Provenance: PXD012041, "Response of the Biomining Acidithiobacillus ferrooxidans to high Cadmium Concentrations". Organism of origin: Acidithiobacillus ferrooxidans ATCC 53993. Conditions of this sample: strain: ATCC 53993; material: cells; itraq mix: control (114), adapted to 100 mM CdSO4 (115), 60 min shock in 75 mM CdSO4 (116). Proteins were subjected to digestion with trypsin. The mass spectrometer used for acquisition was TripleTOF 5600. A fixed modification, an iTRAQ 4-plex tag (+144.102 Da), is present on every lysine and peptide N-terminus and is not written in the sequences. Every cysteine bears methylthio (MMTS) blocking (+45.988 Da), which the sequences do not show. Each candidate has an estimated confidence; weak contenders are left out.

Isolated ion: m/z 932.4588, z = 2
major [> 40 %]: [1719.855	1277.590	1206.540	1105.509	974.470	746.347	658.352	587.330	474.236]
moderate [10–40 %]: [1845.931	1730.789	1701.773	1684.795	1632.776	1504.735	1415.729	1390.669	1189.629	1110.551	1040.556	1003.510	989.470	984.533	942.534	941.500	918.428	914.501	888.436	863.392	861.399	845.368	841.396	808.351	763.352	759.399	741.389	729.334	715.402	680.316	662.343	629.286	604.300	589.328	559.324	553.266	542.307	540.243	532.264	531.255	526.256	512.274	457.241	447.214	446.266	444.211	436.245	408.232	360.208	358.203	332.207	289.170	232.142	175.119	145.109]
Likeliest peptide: SQNLATMIDAAWENR [0.99]
PTMs: only the fixed ones
Elemental formula: C76[13C]3H126N23[15N]O26S
Precursor mass error: -1.9 ppm
Matched intensity: 52%
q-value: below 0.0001
From protein: 2,3,4,5-tetrahydropyridine-2,6-dicarboxylate N-succinyltransferase (dapD, A0A2W1K3Z8)
Location: 2-16
Species: Acidithiobacillus ferrooxidans
Residues whose order the peaks leave open: A10-N14
Ions assigned: 175.119: y1, 746.347: y6, 861.399: y7, 974.470: y8, 1105.509: y9, 553.266: y9^2, 1206.540: y10, 1277.590: y11, 1390.669: y12, 1504.735: y13, 1632.776: y14, 232.142: b1, 474.236: b3, 587.330: b4, 658.352: b5, 759.399: b6, 729.334: y6-17, 741.389: b6-18, 332.207: a2, 145.109: tag ion